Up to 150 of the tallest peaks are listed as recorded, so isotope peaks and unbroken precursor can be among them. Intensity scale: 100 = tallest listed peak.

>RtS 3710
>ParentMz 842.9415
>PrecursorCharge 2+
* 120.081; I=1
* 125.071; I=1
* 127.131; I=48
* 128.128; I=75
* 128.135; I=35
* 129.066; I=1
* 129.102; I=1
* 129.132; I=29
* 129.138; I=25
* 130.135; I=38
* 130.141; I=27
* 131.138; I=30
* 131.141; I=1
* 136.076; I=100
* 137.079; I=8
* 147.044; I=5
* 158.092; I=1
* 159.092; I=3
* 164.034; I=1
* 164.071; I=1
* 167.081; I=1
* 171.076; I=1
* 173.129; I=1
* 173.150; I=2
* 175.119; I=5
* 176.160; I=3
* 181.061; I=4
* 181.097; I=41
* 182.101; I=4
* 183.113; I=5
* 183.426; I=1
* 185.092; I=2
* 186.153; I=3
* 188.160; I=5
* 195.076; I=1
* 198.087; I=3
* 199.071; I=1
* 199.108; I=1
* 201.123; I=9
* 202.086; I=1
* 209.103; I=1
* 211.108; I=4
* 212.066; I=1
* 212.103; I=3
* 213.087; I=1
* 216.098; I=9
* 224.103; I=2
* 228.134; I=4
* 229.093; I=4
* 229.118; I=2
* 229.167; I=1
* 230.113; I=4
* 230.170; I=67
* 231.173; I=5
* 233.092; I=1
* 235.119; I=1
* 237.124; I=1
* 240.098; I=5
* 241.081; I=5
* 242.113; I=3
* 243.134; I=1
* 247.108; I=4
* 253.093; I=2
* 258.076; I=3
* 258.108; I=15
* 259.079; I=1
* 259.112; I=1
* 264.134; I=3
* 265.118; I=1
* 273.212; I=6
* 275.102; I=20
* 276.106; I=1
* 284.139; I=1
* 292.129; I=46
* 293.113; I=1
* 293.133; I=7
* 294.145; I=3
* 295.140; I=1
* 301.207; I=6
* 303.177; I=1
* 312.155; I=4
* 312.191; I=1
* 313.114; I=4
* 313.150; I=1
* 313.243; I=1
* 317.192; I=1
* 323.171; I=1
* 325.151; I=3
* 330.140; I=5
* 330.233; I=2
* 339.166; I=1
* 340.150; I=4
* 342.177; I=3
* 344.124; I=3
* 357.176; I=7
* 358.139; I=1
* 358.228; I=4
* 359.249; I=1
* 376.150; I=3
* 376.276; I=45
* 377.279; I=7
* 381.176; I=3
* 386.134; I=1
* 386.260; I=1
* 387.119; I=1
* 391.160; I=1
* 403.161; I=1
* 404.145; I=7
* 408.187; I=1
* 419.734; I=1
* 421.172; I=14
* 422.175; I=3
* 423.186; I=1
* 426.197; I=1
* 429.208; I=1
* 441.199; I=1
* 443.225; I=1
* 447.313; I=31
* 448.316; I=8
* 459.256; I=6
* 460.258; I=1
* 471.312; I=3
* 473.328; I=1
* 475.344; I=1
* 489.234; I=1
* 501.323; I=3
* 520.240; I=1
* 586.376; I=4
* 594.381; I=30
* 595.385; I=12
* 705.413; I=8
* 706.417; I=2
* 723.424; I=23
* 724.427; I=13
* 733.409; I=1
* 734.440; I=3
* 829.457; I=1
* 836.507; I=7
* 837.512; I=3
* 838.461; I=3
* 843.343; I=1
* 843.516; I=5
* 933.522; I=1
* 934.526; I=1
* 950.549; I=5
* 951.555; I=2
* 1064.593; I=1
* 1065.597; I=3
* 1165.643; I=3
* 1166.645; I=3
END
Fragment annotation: 120.08: F immonium; 127.13: tag reporter; 128.13: tag reporter; 128.14: tag reporter; 129.13: tag reporter; 129.14: tag reporter; 130.14: tag reporter; 130.14: tag reporter; 131.14: tag reporter; 131.14: tag reporter; 136.08: Y immonium; 137.08: Y immonium iso1; 173.13: int(VT-CO); 183.11: int(VT-H2O); 198.09: int(TN-H2O); 201.12: int(VT); 211.11: int(EV-H2O); 216.10: int(TN); 228.13: int(NL); 229.09: int(NN); 229.12: int(EV); 230.11: int(QE-CO); 230.17: intact tag; 231.17: intact tag iso1; 240.10: int(QE-H2O); 243.13: int(LE); 258.11: int(QE); 259.11: int(QE) iso1; 264.13: a2; 275.10: b2-NH3; 276.11: b2-NH3 iso1; 292.13: b2; 293.13: b2 iso1; 330.14: int(TNN); 339.17: int(QEV-H2O); 342.18: int(NNL); 357.18: int(QEV); 359.25: y1-NH3; 376.28: y1; 377.28: y1 iso1; 403.16: b3-H2O; 404.15: b3-NH3; 421.17: b3; 422.18: b3 iso1; 429.21: int(VTNN); 443.23: int(TNNL); 447.31: y2; 448.32: y2 iso1; 520.24: b4; 594.38: y3; 595.39: y3 iso1; 705.41: y4-H2O; 706.42: y4-H2O iso1; 723.42: y4; 724.43: y4 iso1; 836.51: y5; 837.51: y5 iso1; 933.52: y6-NH3; 950.55: y6; 951.56: y6 iso1; 1064.59: y7; 1165.64: y8; 1166.65: y8 iso1
Sequence: YQEVTNNLEFAK[TMT6plex]
Conf.: confident
Modified residues: a TMT 6/10/11-plex tag on K12 | Molecular formula: C73[13C]4H118N17[15N]O24 | Calculated monoisotopic mass: 1683.8671 Da | Precursor mass error: +0.8 ppm | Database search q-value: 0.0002 | Protein's organism: Mus musculus | Neutral mass: 1683.868 Da | Residues the ladder does not order: Y1-Q2

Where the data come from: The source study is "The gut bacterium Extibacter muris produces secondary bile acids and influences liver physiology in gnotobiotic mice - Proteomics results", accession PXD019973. Species: Mus musculus. Sample details: material: liver. Proteins were proteolysed with trypsin. Spectra from Q Exactive HF.